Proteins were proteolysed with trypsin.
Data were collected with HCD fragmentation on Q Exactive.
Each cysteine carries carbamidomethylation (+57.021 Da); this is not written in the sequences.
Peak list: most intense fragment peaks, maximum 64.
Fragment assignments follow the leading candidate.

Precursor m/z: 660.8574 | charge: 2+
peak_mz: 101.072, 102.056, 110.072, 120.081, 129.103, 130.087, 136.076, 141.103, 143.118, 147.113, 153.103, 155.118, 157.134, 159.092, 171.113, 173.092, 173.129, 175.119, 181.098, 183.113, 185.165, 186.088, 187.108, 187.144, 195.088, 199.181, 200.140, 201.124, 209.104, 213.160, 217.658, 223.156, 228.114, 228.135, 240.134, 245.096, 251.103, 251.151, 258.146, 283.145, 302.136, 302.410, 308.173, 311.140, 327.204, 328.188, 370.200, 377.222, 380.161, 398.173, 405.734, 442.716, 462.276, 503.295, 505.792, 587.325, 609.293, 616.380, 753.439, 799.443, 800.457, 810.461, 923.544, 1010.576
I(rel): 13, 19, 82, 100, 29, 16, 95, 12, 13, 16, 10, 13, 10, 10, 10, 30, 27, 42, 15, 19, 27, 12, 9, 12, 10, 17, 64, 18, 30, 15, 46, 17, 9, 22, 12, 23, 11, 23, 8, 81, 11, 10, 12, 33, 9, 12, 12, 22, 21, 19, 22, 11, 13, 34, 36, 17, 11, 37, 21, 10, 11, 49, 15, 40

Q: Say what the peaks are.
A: 175.119 y1 +R; 503.295 y4 +SIQ; 616.380 y5 +L; 753.439 y6 +H; 377.222 y6 2+; 810.461 y7 +G; 405.734 y7 2+; 923.544 y8 +L; 462.276 y8 2+; 1010.576 y9 +S; 505.792 y9 2+; 587.325 y10 2+ +Y; 311.140 b2 +FY; 398.173 b3 +S; 380.161 b3-H2O; 283.145 a2; 143.118 int. LG-CO; 171.113 int. LG; 173.129 int. SL-CO; 183.113 int. SL-H2O; 195.088 int. GH; 201.124 int. SL; 223.156 int. HL-CO; 240.134 int. SLG-H2O; 251.103 int. YS; 251.151 int. HL; 258.146 int. SLG; 308.173 int. LGH; 101.072 Imm-Q; 110.072 Imm-H; 120.081 Imm-F; 136.076 Imm-Y

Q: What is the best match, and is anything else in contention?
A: FYSLGHLSIQR
Confidence: 99%
Could also be: none found